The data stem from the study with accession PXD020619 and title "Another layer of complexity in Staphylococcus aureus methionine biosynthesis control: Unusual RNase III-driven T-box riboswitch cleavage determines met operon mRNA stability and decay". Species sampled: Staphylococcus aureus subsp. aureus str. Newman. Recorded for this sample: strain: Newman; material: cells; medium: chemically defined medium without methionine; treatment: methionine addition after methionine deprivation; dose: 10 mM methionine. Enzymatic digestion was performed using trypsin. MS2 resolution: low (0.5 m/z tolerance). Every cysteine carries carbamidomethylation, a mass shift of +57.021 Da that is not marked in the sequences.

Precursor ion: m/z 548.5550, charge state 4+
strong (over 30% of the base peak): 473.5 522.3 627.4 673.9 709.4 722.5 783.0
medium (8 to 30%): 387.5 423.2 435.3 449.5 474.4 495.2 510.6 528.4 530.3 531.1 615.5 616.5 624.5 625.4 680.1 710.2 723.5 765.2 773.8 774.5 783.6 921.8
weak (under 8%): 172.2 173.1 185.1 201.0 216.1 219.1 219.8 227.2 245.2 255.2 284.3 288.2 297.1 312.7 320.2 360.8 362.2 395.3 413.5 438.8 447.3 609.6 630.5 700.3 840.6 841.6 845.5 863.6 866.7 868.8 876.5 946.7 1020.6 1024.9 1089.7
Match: K(+8.01)IDYVFADELLSHVSPTIK(+8.01), 0.99
Modifications: a heavy SILAC label on K1 and a heavy SILAC label on K19; Elemental formula: C89[13C]12H159N19[15N]4O30; Calculated mass: 2190.1907 Da; Share of listed intensity explained: 58%; Bond coverage: 9 of 18; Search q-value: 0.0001; Order not shown by the fragments: K1-Y4, E9-L10, H13-S15, P16-K19
Fragment matches: 395.3 is y_7++ | 876.5 is y_8 | 438.8 is y_8++ | 495.2 is y_9++ | 616.5 is y_11++ | 673.9 is y_12++ | 709.4 is y_13++ | 473.5 is y_13+++ | 783.0 is y_14++ | 522.3 is y_14+++ | 528.4 is b_4 | 627.4 is b_5 | 774.5 is b_6 | 845.5 is b_7 | 423.2 is b_7++ | 863.6 is b_15++